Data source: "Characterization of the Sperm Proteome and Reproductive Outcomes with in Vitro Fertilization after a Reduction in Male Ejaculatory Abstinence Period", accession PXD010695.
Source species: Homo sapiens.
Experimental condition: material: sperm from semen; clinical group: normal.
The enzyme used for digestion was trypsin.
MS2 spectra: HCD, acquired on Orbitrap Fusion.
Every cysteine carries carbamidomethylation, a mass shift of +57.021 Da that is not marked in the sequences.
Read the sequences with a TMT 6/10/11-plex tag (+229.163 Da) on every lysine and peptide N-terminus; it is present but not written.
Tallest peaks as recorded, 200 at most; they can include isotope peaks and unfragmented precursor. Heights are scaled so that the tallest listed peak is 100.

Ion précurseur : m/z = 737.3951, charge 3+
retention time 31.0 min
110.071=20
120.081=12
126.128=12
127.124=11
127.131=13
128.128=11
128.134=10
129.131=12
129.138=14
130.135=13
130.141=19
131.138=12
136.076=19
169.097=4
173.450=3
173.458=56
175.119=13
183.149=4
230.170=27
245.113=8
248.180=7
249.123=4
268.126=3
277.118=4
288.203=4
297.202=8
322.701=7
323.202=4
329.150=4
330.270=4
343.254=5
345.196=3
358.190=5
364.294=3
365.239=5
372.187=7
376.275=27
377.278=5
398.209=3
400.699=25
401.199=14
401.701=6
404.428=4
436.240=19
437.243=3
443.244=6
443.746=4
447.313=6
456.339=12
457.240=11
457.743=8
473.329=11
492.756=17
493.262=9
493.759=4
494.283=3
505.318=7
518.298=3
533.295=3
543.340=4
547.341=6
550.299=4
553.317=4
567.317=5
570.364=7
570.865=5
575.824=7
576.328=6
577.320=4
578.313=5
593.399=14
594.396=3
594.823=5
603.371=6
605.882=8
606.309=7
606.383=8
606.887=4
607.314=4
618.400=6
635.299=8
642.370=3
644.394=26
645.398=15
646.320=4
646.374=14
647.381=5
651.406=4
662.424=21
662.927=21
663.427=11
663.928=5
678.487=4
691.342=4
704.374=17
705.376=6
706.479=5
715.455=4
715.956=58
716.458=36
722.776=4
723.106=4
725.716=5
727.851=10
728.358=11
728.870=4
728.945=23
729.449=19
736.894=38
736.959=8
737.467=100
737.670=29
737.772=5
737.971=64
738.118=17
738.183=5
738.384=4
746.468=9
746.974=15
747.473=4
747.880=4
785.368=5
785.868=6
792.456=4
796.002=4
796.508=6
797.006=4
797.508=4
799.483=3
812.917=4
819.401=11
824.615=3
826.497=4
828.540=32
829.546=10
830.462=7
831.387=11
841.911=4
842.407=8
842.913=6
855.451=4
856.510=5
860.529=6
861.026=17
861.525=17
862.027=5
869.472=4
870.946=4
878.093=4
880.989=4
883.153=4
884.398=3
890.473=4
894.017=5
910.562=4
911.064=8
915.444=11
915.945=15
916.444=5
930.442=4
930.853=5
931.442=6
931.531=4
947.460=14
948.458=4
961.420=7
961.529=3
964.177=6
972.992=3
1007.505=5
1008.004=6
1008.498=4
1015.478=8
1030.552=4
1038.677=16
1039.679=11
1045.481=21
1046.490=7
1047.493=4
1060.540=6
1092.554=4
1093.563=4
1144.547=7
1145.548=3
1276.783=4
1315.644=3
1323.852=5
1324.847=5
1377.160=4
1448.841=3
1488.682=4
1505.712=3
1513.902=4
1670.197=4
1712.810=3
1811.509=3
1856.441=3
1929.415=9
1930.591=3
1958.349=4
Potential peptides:
#1 LLHITDNNLQDWTEIR	strong
Mods: only the fixed ones | Formula: C95[13C]4H157N26[15N]O30 | Calculated monoisotopic mass: 2209.1694 Da | Error: -2.7 ppm | Intensity explained: 17% | Source protein: Tubulin-specific chaperone cofactor E-like protein (TBCEL, Q5QJ74) | Protein positions: 178-193 | Taxon: Homo sapiens | Observed mass: 2209.163 Da | Order not shown by the fragments: T5-N8, T13-E14
Peaks accounted for:
mz,ion
110.071,imm(H)
126.128,reporter
127.124,reporter
127.131,reporter
128.128,reporter
128.134,reporter
129.131,reporter
129.138,reporter
130.135,reporter
130.141,reporter
131.138,reporter
175.119,y1+
230.170,intact tag
288.203,y2+
297.202,b3++
343.254,b1+
456.339,b2+
518.298,y4+
567.317,b8-NH3++
575.824,b8++
576.328,b8++ isotope
593.399,b3+
678.487,a4+
704.374,y5+
705.376,y5+ isotope
706.479,b4+
819.401,y6+
930.442,y7-NH3+
947.460,y7+
948.458,y7+ isotope
1060.540,y8+